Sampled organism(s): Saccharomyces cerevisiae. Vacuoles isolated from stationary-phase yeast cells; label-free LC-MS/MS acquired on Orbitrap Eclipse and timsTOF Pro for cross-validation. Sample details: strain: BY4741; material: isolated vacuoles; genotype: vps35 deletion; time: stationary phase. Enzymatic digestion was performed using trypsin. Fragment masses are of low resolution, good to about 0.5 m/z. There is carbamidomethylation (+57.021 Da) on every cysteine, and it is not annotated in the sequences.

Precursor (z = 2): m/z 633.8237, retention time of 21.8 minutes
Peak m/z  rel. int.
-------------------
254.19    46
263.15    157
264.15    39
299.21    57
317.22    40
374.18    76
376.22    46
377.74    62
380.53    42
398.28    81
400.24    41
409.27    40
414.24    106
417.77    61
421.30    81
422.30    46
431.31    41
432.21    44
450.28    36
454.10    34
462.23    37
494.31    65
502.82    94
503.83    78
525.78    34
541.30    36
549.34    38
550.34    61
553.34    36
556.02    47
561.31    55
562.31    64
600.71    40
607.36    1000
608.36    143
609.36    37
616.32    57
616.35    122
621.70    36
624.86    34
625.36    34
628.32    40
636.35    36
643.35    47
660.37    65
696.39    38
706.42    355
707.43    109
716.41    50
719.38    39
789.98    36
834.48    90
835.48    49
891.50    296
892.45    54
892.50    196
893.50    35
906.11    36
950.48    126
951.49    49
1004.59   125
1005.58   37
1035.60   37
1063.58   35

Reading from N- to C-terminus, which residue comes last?
Arginine, symbol R.

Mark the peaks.
y3 at 421.30, y4 at 550.34, y5 at 607.36, y6 at 706.42, y7 at 834.48, y7++ at 417.77, y8 at 891.50, y9 at 1004.59, y9++ at 502.82, b2 at 263.15, b3 at 376.22, b5 at 561.31, b6 at 660.37, b6-NH3 at 643.35, y5 isotope at 608.36, y6 isotope at 707.43, y7 isotope at 835.48, y8 isotope at 892.45, y9 isotope at 1005.58

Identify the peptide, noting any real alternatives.
FDLGQVGEVFR (99%)

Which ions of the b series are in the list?
b2, b3, b5 and b6.

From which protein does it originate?
Phospholipid-transporting ATPase accessory subunit LEM3 (LEM3, P42838), residues 4 to 14.

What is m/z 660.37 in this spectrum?
Ion: b6. m/z: 660.37. Corresponds to the first 6 residues (FDLGQV), charge 1+.

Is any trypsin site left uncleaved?
Zero missed sites.